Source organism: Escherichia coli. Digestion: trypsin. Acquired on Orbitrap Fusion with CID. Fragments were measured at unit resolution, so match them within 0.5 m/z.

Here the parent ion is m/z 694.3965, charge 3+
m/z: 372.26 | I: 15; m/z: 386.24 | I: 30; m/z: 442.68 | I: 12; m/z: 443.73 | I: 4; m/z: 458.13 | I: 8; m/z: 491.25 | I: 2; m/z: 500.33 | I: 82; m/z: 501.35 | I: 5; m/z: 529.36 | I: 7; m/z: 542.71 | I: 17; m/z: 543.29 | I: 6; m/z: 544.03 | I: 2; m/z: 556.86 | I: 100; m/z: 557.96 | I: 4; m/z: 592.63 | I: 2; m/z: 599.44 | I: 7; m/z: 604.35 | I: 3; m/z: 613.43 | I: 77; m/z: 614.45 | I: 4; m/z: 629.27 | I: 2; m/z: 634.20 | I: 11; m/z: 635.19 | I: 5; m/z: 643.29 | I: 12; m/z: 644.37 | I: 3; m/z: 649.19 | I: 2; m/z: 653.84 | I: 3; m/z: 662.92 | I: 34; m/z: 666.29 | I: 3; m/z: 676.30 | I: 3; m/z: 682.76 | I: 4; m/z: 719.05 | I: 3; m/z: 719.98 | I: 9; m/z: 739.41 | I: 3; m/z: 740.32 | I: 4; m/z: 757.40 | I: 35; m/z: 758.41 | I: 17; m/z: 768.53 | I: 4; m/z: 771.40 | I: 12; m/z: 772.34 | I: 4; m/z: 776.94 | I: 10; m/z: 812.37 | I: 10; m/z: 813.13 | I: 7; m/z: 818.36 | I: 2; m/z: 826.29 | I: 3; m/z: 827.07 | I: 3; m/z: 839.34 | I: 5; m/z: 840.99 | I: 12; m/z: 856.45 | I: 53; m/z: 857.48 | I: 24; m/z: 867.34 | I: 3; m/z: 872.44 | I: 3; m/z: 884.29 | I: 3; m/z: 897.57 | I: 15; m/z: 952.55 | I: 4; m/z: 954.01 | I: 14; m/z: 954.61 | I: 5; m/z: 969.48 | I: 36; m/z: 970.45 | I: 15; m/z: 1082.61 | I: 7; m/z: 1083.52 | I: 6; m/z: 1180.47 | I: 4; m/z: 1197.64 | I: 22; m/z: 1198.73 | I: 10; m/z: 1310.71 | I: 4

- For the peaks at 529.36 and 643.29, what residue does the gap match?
  The step is 113.93; asparagine (N) has residue mass 114.04 and matches it.

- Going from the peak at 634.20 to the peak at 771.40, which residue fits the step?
  Between the peaks lies a gap of 137.20, matching histidine (H), for which the residue mass is 137.06.

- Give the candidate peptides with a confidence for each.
  [+229.1629]-AEFGHIDILVNNAGLIR
Certainty: confident, 99%

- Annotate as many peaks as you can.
  b_5++ (386.24), b_6++ (442.68), y_4+ (458.13), b_7++ (500.33), y_5+ (529.36), b_8++ (556.86), y_11++ (599.44), b_9++ (613.43), b_4+ (634.20), b_4+ isotope (635.19), y_6+ (643.29), y_6+ isotope (644.37), b_10-H2O++ (653.84), b_10++ (662.92), b_11++ (719.98), y_7-H2O+ (739.41), y_7-NH3+ (740.32), y_7+ (757.40), y_7+ isotope (758.41), b_5+ (771.40), b_5+ isotope (772.34), b_12++ (776.94), b_13++ (812.37), b_14++ (840.99), y_8+ (856.45), y_8+ isotope (857.48), b_6+ (884.29), b_15++ (897.57), y_9-NH3+ (952.55), b_16++ (954.01), y_9+ (969.48), y_9+ isotope (970.45), y_10+ (1082.61), y_11+ (1197.64), y_11+ isotope (1198.73), y_12+ (1310.71)

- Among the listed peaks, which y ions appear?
  y4, y5, y6, y7, y8, y9, y10, y11 and y12.

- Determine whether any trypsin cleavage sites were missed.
  No, none.

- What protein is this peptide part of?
  2-dehydro-3-deoxy-D-gluconate 5-dehydrogenase (kduD, P37769), residues 81 to 97.